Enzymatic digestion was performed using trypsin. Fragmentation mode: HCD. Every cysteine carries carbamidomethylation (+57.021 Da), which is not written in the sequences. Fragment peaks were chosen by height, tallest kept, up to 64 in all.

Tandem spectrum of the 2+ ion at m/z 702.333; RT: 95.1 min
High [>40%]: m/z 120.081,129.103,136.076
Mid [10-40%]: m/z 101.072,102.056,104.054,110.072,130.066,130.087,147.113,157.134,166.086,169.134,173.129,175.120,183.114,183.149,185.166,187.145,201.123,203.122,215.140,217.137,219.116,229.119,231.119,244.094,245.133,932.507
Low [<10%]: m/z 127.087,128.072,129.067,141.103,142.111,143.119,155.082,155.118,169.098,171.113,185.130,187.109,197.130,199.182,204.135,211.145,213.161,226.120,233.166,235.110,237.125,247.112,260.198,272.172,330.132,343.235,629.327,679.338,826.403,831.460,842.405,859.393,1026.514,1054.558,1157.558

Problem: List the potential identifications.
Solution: M[Oxidation]VMTVFACLMGK (90%); or MVM[Oxidation]TVFACLMGK (5%)

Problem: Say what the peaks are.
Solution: 147.113 (y1+ +K) | 204.135 (y2+ +G) | 826.403 (y7+) | 1026.514 (y9+ +TV) | 1157.558 (y10+ +M) | 247.112 (b2+ +M[Oxidation]V) | 129.103 (y1-H2O+) | 130.087 (y1-NH3+) | 187.109 (y2-NH3+) | 183.114 (b2-CH4SO+) | 219.116 (a2+) | 104.054 (immonium M) | 120.081 (immonium F)

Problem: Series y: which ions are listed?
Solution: y1, y2, y7, y9 and y10.

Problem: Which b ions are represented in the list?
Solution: b2.